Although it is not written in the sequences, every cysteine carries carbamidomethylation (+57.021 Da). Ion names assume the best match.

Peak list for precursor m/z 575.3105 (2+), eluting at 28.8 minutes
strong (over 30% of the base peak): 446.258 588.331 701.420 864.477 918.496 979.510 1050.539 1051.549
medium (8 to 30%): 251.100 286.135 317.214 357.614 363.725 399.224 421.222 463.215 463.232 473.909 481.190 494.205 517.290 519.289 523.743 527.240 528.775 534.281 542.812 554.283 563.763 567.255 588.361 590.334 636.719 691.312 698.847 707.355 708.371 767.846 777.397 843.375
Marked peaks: 317.214 (y3 +GLK), 446.258 (y4 +Q[+0.9840]), 517.290 (y5 +A), 588.331 (y6 +A), 701.420 (y7 +I), 864.477 (y8 +Y), 979.510 (y9 +D), 1050.539 (y10 +A), 286.135 (b3 +VAD), 463.215 (int(ADYI)), 1051.549 (y10 M+1)
What it could be:
1. VADYIAAQ[+0.9840]GLK: 99%
PTMs: deamidation on Q8 | Error: -1.1 ppm | Matched intensity: 58% | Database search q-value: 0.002 | Organism: Caulobacter vibrioides | Precursor neutral mass: 1148.606 Da | Residues the ladder does not order: G9-K11

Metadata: Sample organism: Caulobacter vibrioides NA1000. Sample details: strain: NA1000; medium: PYE. The digest was prepared with trypsin. Which instrument? timsTOF Pro.